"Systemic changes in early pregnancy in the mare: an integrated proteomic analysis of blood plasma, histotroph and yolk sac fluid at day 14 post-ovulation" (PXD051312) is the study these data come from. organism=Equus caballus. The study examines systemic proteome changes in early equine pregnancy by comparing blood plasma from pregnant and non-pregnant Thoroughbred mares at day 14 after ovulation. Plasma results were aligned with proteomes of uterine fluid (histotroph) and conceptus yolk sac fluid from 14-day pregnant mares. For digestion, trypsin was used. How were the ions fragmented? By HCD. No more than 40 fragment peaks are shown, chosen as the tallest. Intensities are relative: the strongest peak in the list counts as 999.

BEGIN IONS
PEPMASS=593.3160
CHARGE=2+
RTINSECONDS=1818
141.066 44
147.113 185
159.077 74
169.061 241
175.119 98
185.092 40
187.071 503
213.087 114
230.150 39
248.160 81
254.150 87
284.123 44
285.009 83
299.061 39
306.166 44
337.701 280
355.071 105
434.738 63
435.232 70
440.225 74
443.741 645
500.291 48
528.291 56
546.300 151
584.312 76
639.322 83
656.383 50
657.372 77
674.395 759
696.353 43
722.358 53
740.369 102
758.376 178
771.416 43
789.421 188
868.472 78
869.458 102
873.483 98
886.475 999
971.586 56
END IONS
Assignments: 886.475 y8; 674.395 y6; 443.741 y8²⁺; 187.071 b2; 337.701 y6²⁺; 169.061 b2-H2O; 789.421 y7; 147.113 y1; 213.087 internal-PD; 639.322 internal-PDARQA; 248.160 y2; 657.372 y6-NH3; 584.312 precursor-H2O²⁺; 440.225 internal-PDAR; 159.077 a2; 435.232 y8-NH3²⁺; 434.738 y8-H2O²⁺; 656.383 y6-H2O; 284.123 internal-PDA; 771.416 y7-H2O; 185.092 internal-PD-CO; 230.150 y2-H2O
Peptide: EGIPDARQATK
ID confidence: 99%
Formula: C49H84N16O18
Calculated mass: 1184.6149 Da
Error: +2.1 ppm
Bond coverage: 6 of 10
Neutral mass: 1184.617 Da
Order not fixed by the main ion series: E1-G2, A6-A9